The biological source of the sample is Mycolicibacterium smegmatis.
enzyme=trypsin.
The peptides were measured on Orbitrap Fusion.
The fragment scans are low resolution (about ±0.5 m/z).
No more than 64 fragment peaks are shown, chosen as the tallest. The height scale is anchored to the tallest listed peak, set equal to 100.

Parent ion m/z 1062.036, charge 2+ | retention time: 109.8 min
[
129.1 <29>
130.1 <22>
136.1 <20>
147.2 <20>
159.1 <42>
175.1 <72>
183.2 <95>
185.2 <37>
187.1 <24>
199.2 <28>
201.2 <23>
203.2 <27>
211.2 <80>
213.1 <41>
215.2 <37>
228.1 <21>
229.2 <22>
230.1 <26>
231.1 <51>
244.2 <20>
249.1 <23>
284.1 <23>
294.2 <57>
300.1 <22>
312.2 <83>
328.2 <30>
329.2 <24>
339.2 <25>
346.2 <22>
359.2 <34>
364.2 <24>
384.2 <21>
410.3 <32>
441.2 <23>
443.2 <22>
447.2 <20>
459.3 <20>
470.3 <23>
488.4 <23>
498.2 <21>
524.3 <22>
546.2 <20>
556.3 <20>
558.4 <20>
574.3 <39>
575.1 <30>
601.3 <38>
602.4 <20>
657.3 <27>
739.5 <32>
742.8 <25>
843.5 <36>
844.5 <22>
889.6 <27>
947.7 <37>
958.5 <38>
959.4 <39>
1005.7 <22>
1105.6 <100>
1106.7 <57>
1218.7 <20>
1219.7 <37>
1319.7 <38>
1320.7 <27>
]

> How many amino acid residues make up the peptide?
A total of 18 residues.

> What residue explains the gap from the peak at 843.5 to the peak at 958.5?
Delta = 115.0; match: aspartate (D) (residue mass 115.0).

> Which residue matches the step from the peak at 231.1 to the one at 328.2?
The residue mass of proline (P) is 97.1, which matches the gap of 97.1.

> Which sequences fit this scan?
TEPLTFDTLFDEINQLAR (confidence 0.99)

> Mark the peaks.
1105.6  y9
175.1  y1
1106.7  y9 M+1
231.1  b2
213.1  b2-H2O
1319.7  y11
601.3  y5
958.5  y8
843.5  y7
359.2  y3
328.2  b3
889.6  y15-H2O 2+
203.2  a2
1320.7  y11 M+1
470.3  y4-NH3
441.2  b4
524.3  b5-H2O
229.2  y2-NH3
300.1  a3
844.5  y7 M+1
228.1  y2-H2O
1218.7  y10

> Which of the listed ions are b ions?
b2, b3 and b4.